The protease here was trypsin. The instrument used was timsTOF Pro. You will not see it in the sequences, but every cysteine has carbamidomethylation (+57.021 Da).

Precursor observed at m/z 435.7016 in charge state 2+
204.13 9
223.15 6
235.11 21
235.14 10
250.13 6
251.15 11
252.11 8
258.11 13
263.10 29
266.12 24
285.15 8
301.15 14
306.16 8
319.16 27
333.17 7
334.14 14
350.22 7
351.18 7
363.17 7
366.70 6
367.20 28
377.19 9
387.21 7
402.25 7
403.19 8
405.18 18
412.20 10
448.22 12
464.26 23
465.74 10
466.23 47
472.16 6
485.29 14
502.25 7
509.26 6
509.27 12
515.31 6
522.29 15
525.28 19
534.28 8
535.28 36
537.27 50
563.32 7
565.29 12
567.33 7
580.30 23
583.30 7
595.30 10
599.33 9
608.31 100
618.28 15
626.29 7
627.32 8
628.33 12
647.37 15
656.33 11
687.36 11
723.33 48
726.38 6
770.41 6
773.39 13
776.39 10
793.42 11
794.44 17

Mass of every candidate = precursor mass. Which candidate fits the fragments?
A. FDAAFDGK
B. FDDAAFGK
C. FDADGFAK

A - FDAAFDGK.

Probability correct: 99%
Peak labels: [(204.13, "y2+"), (235.11, "a2+"), (258.11, "internal-DAA"), (263.10, "b2+"), (301.15, "y3-H2O+"), (319.16, "y3+"), (334.14, "b3+"), (405.18, "b4+"), (448.22, "y4-H2O+"), (466.23, "y4+"), (537.27, "y5+"), (608.31, "y6+"), (723.33, "y7+")]
Further peaks fit a co-eluting peptide: YVIHNVAAAYGK, 3+, precursor 435.90. Ions: y3+ 367.20, y5+ 509.27, b5+ 627.32, y8+ 793.42